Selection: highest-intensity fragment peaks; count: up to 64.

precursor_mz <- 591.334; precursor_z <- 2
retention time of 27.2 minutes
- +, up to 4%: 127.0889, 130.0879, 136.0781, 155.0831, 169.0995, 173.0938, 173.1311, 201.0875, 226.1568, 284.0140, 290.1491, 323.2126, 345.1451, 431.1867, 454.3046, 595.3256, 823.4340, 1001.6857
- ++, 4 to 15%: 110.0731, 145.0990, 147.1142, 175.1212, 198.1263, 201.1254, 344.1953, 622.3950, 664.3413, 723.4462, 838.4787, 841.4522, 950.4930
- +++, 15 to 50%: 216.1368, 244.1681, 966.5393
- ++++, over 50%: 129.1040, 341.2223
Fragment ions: 147.11 = y1 | 244.17 = y2 | 341.22 = y3 | 454.30 = y4 | 622.40 = y6 | 723.45 = y7 | 838.48 = y8 | 966.54 = y9 | 216.14 = b2 | 344.20 = b3 | 841.45 = b8 | 129.10 = y1-H2O | 130.09 = y1-NH3 | 226.16 = y2-H2O | 323.21 = y3-H2O | 198.13 = b2-H2O | 823.43 = b8-H2O | 169.10 = int PA | 345.15 = int QDT
Matches: {"SKQDTPALPPK": "99%"}
Calculated monoisotopic mass: 1180.6452 Da
Matched intensity: 84%
From protein: Epidermal growth factor receptor substrate 15-like 1 (EPS15L1, Q9UBC2)
Location: 772-782
Organism: Homo sapiens
Order not shown by the fragments: S1-K2, P6-A7

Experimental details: Biological source: Homo sapiens. The peptides come from proteins digested with trypsin. Fragment ions were generated by HCD.